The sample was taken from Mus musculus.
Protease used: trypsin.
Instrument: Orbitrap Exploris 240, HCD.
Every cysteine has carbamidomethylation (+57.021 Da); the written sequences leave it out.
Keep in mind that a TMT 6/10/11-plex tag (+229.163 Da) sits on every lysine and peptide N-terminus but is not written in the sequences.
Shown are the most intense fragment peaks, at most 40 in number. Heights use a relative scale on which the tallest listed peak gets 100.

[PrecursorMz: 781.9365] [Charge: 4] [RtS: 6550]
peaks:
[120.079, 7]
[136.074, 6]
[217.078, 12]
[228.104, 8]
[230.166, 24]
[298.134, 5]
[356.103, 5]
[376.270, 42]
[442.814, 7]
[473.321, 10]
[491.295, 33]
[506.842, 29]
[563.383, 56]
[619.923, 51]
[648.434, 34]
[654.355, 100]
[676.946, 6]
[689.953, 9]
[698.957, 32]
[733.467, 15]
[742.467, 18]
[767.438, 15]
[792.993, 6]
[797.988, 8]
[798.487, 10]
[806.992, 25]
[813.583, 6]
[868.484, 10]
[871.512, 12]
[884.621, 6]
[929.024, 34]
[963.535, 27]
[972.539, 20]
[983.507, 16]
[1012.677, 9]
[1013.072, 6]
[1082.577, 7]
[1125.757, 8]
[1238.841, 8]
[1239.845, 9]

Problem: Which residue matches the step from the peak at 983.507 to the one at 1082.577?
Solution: The residue mass of valine (V) is 99.068, which matches the gap of 99.070.

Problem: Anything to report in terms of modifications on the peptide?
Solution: Nope.

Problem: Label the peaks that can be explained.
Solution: 376.270 (y1+); 491.295 (y2+); 654.355 (y3+); 767.438 (y4+); 868.484 (y5+); 983.507 (y6+); 1082.577 (y7+); 813.583 (b3+); 884.621 (b4+); 442.814 (b4++); 1012.677 (b5+); 506.842 (b5++); 1125.757 (b6+); 563.383 (b6++); 1238.841 (b7+); 619.923 (b7++); 648.434 (b8++); 698.957 (b9++); 742.467 (b10++); 806.992 (b11++); 871.512 (b12++); 929.024 (b13++); 972.539 (b14++); 689.953 (b9-H2O++); 733.467 (b10-H2O++); 797.988 (b11-H2O++); 798.487 (b11-NH3++); 963.535 (b14-H2O++); 1013.072 (b15-H2O++); 217.078 (SE internal); 136.074 (imm. Y); 230.166 (tag ion); 1239.845 (b7+ isotope)

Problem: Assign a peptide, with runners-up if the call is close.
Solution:
  KLLAQLLGTSEEDSVVDTIYDK - 99%

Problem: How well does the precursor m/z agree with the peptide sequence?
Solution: Using the theoretical m/z of 781.9454, one obtains an error of -11.3 ppm.

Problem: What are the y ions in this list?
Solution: y1, y2, y3, y4, y5, y6 and y7.

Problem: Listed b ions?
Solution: b3, b4, b5, b6, b7, b8, b9, b10, b11, b12, b13 and b14.